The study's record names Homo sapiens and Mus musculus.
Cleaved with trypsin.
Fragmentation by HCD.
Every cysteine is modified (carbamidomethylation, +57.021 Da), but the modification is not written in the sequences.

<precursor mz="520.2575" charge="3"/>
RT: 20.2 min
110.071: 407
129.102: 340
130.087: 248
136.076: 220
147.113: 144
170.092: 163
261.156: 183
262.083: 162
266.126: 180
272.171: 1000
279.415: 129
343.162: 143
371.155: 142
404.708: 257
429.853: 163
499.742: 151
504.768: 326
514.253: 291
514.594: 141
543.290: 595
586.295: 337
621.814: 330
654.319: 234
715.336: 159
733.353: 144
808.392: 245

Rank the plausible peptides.
1. QSTAYSLHQPQGNK - 99%

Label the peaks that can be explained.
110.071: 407 imm(H)
129.102: 340 y1-H2O
130.087: 248 y1-NH3
136.076: 220 imm(Y)
147.113: 144 y1
170.092: 163 ?
261.156: 183 y2
262.083: 162 ?
266.126: 180 int HQ
272.171: 1000 ?
279.415: 129 ?
343.162: 143 ?
371.155: 142 b4-NH3
404.708: 257 y7^2
429.853: 163 ?
499.742: 151 b9-H2O^2
504.768: 326 y9^2
514.253: 291 prec-H2O^3
514.594: 141 ?
543.290: 595 y5
586.295: 337 y10^2
621.814: 330 y11^2
654.319: 234 y6-NH3
715.336: 159 ?
733.353: 144 b7-H2O
808.392: 245 ?

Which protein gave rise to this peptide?
Arf-GAP with SH3 domain, ANK repeat and PH domain-containing protein 2 (ASAP2, O43150, Homo sapiens), residues 289 to 302 (shared; other genes: 1).

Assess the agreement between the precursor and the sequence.
The error is -1.9 ppm relative to the theoretical m/z of 520.2585.

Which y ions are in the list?
y1, y2, y5, y7, y9, y10 and y11.

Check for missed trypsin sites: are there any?
None present.